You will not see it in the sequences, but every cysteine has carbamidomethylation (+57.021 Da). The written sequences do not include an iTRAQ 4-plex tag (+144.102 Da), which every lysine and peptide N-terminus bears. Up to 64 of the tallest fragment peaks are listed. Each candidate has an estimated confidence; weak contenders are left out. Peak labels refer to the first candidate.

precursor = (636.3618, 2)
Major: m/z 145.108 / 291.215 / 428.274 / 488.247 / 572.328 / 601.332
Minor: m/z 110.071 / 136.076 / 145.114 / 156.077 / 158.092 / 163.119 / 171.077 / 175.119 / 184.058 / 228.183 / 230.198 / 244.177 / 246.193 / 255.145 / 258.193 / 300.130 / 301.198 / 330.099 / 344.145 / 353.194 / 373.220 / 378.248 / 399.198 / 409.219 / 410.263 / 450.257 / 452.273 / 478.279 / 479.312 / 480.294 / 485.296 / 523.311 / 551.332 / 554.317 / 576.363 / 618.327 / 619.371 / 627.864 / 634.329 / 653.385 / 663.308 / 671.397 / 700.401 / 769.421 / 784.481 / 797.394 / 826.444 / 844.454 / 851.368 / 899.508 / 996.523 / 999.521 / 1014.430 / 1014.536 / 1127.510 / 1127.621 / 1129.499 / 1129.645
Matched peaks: 488.247: b3, 291.215: y1, 145.108: whole tag, 572.328: y4, 601.332: b4, 428.274: y2, 671.397: y5, 485.296: y3, 258.193: b1, 373.220: b2, 784.481: y6, 1014.536: y8, 230.198: a1, 110.071: imm H, 899.508: y7, 700.401: b5, 344.145: internal DDI, 450.257: y7++, 554.317: y4-H2O, 653.385: y5-H2O, 769.421: b6-H2O, 826.444: b7-H2O, 844.454: b7, 996.523: y8-H2O, 410.263: y2-H2O
Best candidate: IDDIVSGHK (0.99)
PTMs: only the fixed ones
Elemental formula: C50[13C]6H94N14[15N]2O17
Calculated monoisotopic mass: 1270.7125 Da
Precursor error: -2.7 ppm
Intensity explained: 72%
Cleavages seen: 8 of 8
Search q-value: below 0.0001
Protein match: T-complex protein 1 subunit gamma (Cct3, P80318)
Observed mass: 1270.709 Da

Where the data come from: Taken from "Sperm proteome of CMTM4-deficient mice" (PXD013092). Material from Mus musculus was analysed. Peptides were generated by digestion with trypsin. The data come from Q Exactive.